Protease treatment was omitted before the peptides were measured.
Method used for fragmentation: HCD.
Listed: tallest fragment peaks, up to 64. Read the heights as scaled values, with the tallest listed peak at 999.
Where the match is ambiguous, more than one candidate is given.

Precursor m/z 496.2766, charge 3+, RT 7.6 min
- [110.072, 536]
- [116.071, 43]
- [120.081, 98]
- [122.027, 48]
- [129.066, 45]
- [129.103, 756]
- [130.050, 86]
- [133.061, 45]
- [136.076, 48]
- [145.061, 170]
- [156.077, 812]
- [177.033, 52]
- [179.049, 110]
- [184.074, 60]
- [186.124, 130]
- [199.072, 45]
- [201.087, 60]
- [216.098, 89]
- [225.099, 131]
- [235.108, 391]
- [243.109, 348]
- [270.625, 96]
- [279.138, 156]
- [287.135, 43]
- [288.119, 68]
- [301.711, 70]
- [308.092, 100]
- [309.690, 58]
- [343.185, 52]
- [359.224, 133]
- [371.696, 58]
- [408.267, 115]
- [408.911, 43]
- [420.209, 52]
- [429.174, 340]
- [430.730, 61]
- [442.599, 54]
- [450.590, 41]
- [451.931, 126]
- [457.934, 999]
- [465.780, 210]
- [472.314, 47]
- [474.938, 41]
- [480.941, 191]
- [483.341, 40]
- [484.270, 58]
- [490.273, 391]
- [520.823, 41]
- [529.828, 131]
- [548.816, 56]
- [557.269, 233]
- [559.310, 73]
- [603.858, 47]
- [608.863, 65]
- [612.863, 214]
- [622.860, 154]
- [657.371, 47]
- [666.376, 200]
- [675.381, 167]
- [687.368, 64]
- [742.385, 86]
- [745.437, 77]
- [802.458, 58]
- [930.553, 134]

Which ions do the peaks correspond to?
110.072 -> H immonium, 120.081 -> F immonium, 156.077 -> y(1), 186.124 -> internal GK, 225.099 -> y(2)-H2O, 235.108 -> a(2), 243.109 -> y(2), 270.625 -> y(5)-NH3(2+), 279.138 -> y(5)(2+), 343.185 -> y(6)(2+), 371.696 -> y(7)(2+), 408.911 -> y(11)(3+), 429.174 -> y(4), 457.934 -> y(12)(3+), 465.780 -> b(8)(2+), 483.341 -> internal KRVV, 490.273 -> precursor-H2O(3+), 520.823 -> b(9)-H2O(2+), 529.828 -> b(9)(2+), 548.816 -> y(10)(2+), 557.269 -> y(5), 603.858 -> y(11)-H2O(2+), 612.863 -> y(11)(2+), 622.860 -> b(11)(2+), 657.371 -> b(12)-H2O(2+), 666.376 -> b(12)(2+), 742.385 -> y(7), 745.437 -> b(6), 802.458 -> b(7), 930.553 -> b(8)

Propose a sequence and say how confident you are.
DFKRVVGKKGESH, probability 99%